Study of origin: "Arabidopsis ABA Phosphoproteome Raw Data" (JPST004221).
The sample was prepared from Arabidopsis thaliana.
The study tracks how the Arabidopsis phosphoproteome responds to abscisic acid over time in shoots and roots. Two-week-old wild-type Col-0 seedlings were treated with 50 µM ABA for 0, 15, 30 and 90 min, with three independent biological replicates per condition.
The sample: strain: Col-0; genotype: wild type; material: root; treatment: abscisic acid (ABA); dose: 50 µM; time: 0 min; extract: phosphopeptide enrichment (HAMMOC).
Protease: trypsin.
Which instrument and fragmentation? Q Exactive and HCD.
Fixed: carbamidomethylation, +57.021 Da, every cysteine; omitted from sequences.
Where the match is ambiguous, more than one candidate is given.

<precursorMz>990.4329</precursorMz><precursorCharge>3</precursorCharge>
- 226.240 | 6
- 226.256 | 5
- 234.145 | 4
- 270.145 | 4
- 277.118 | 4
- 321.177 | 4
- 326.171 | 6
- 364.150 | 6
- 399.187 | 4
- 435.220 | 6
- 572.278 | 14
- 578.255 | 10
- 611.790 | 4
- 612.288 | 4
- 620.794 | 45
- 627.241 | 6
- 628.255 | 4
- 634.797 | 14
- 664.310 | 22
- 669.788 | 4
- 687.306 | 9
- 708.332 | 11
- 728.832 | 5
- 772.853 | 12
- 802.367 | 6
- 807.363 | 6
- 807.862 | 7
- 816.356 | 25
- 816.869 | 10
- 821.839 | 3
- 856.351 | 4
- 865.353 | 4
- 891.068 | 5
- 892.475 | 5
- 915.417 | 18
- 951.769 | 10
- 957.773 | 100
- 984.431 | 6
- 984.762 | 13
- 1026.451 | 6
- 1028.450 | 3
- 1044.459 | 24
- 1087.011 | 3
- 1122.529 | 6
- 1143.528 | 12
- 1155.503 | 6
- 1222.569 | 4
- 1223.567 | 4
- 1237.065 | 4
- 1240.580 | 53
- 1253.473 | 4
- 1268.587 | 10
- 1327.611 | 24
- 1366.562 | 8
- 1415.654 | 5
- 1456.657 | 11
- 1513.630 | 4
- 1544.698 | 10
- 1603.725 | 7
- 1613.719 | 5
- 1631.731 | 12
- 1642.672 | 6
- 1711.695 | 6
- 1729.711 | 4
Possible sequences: {"SLS(ph)ENDAGRNELFESPVEVEDHNSSK": "uncertain", "S(ph)LSENDAGRNELFESPVEVEDHNSSK": "uncertain"}
The site of the modification is ambiguous.
Taxon: Arabidopsis thaliana
Peaks accounted for (first sequence):
  234.145 y2
  321.177 y3
  435.220 y4
  572.278 y5
  687.306 y6
  816.356 y7
  915.417 y8
  1044.459 y9
  1143.528 y10
  1240.580 y11
  620.794 y11^2
  1327.611 y12
  664.310 y12^2
  1456.657 y13
  728.832 y13^2
  1603.725 y14
  802.367 y14^2
  1087.011 y19^2
  1122.529 y20^2
  1237.065 y22^2
  1253.473 b11
  627.241 b11^2
  1366.562 b12
  1513.630 b13
  1642.672 b14
  821.839 b14^2
  1729.711 b15
  865.353 b15^2
  1222.569 y11-H2O
  611.790 y11-H2O^2
  270.145 b3-H3PO4
  399.187 b4-H3PO4
  628.255 b6-H3PO4
  1026.451 b10-H3PO4
  1155.503 b11-H3PO4
  578.255 b11-H3PO4^2
  1268.587 b12-H3PO4
  634.797 b12-H3PO4^2
  1415.654 b13-H3PO4
  708.332 b13-H3PO4^2
  1544.698 b14-H3PO4
  772.853 b14-H3PO4^2
  1631.731 b15-H3PO4
  1711.695 b15-H2O
  856.351 b15-H2O^2
  957.773 p-H3PO4^3
  984.431 p-H2O^3
  984.762 p-NH3^3
  277.118 int FE
  326.171 int PVE
  364.150 int FES
  612.288 y11-H2O^2 iso1
  1223.567 y11-H2O iso1